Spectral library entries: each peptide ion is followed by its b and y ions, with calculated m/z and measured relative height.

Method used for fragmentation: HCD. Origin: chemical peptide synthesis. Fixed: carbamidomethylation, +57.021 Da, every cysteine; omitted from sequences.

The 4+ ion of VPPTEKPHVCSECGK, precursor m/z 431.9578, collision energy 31
147.113 29 y1
197.128 6 b2
204.134 14 y2
294.181 3 b3
296.164 3 b8(3+)
364.165 20 y3
382.531 1 b10(3+)
420.173 3 y7(2+)
443.743 10 b8(2+)
493.208 4 y4
510.234 61 y13(3+)
537.229 21 y9(2+)
542.585 100 y14(3+)
580.240 11 y5
601.276 10 y10(2+)
665.798 9 y11(2+)
716.321 25 y12(2+)
740.270 22 y6
764.848 46 y13(2+)
839.339 12 y7
976.398 4 y8
1073.450 18 y9

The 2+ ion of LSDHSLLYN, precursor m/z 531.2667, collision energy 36
133.061 100 y1
201.123 4 b2
296.124 23 y2
327.166 1 b6(2+)
409.208 1 y3
453.209 16 b4
540.241 50 b5
653.325 71 b6
766.409 32 b7
929.473 2 b8

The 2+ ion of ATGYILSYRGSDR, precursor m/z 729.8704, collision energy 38
173.092 19 b2
175.119 100 y1
230.114 14 b3
290.146 4 y2
377.178 4 y3
377.186 4 y6(2+)
393.177 30 b4
420.702 5 y7(2+)
434.199 22 y4
477.244 8 y8(2+)
506.261 9 b5
533.786 8 y9(2+)
615.317 5 y10(2+)
619.345 2 b6
643.828 16 y11(2+)
694.352 11 y12(2+)
706.377 2 b7
753.364 2 y6
840.396 3 y7
953.480 3 y8
1025.542 5 b9
1066.564 2 y9
1082.563 1 b10
1169.595 3 b11
1284.622 34 b12

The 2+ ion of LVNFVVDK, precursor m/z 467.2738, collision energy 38
147.113 70 y1
213.160 34 b2
262.140 36 y2
327.203 9 b3
361.198 100 y6(2+)
460.277 35 y4
607.345 13 y5
721.388 40 y6
820.456 15 y7

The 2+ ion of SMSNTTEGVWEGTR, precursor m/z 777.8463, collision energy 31
175.119 11 y1
219.080 31 b2
276.167 3 y2
306.112 12 b3
333.188 38 y3
462.231 29 y4
517.749 2 y9(2+)
521.202 7 b5
625.294 9 y11(2+)
648.310 71 y5
747.378 15 y6
804.400 100 y7
933.442 64 y8
1034.490 84 y9
1135.538 45 y10
1249.581 21 y11
1336.613 48 y12

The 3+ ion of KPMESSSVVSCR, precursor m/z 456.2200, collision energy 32
175.119 10 y1
226.155 3 b2
261.129 6 y4(2+)
335.150 8 y2
357.195 2 b3
397.695 1 y7(2+)
422.182 90 y3
486.238 4 b4
521.250 100 y4
573.270 5 b5
620.318 12 y5
660.302 9 b6
707.350 5 y6
747.334 41 b7
794.383 1 y7
846.403 22 b8

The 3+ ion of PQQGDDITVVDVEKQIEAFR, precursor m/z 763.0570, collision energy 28
175.119 23 y1
226.119 100 b2
354.177 32 b3
393.224 15 y3
446.256 16 y7(2+)
522.267 14 y4
560.311 16 y9(2+)
635.351 12 y5
667.359 15 y11(2+)
767.417 21 y13(2+)
881.473 17 y15(2+)
883.452 13 b16(2+)
891.505 17 y7
938.986 12 y16(2+)
967.497 49 y17(2+)
1020.547 20 y8
1031.526 80 y18(2+)
1053.521 13 b10
1234.643 18 y10

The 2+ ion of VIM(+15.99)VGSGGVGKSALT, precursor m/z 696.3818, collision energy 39
120.066 8 y1
213.160 81 b2
233.150 11 y2
360.195 100 b3
391.219 1 y4
459.264 2 b4
516.285 1 b5
519.314 7 y5
576.335 14 y6
675.404 2 y7
717.360 2 b8
732.425 2 y8
789.446 4 y9
876.479 4 y10
933.500 10 y11
1032.568 6 y12
1159.614 1 b13
1179.604 1 y13

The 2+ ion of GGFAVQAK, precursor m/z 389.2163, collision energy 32
115.050 11 b2
147.113 43 y1
218.150 58 y2
262.119 34 b3
332.195 4 y6(2+)
333.156 10 b4
346.208 37 y3
445.277 64 y4
516.314 100 y5
663.382 8 y6

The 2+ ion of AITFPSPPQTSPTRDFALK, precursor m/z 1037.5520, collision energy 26
147.113 6 y1
185.128 9 b2
286.176 21 b3
478.302 8 y4
729.391 57 y13(2+)
821.433 100 y15(2+)
894.968 43 y16(2+)
907.957 16 b17(2+)
945.491 44 y17(2+)
947.531 8 y8
964.499 12 b18(2+)
1034.563 8 y9
1135.611 8 y10
1457.775 36 y13
1544.807 9 y14
1596.802 11 b15
1641.859 65 y15

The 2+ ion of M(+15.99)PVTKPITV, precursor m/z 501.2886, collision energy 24
118.086 38 y1
219.134 100 y2
245.095 48 b2
332.218 2 y3
335.683 2 b6(2+)
344.164 53 b3
392.225 20 b7(2+)
427.771 36 y8(2+)
429.271 42 y4
442.749 86 b8(2+)
445.212 11 b4
557.366 20 y5
573.307 11 b5
658.413 86 y6
670.359 3 b6
757.482 55 y7
783.443 54 b7
854.535 50 y8
884.491 20 b8

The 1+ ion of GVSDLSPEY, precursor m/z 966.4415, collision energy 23
157.097 1 b2
182.081 1 y1
244.129 1 b3
311.124 1 y2
359.156 2 b4
408.177 100 y3
472.240 6 b5
495.209 31 y4
559.272 40 b6
608.293 2 y5
656.325 2 b7
723.320 1 y6
785.368 8 b8
810.352 4 y7

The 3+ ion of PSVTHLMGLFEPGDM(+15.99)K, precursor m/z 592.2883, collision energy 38
147.113 16 y1
185.092 13 b2
261.637 31 b5(2+)
282.128 11 y5(2+)
284.160 4 b3
294.148 41 y2
318.179 23 b6(2+)
383.699 5 b7(2+)
385.208 7 b4
409.175 5 y3
412.210 27 b8(2+)
466.197 13 y4
468.752 5 b9(2+)
522.267 50 b5
563.249 100 y5
635.351 22 b6
692.292 4 y6
766.392 6 b7
823.413 25 b8
839.360 6 y7
936.497 18 b9
1009.466 6 y9
1083.566 4 b10
1140.506 3 y10

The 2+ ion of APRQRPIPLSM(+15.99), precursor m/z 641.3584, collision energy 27
166.053 1 y1
253.085 1 y2
325.198 1 b3
410.251 1 b7(2+)
463.222 3 y4
515.319 1 b9(2+)
557.313 1 y9(2+)
558.835 2 b10(2+)
605.840 1 y10(2+)
609.358 100 b5
673.359 1 y6
819.495 1 b7
957.519 1 y8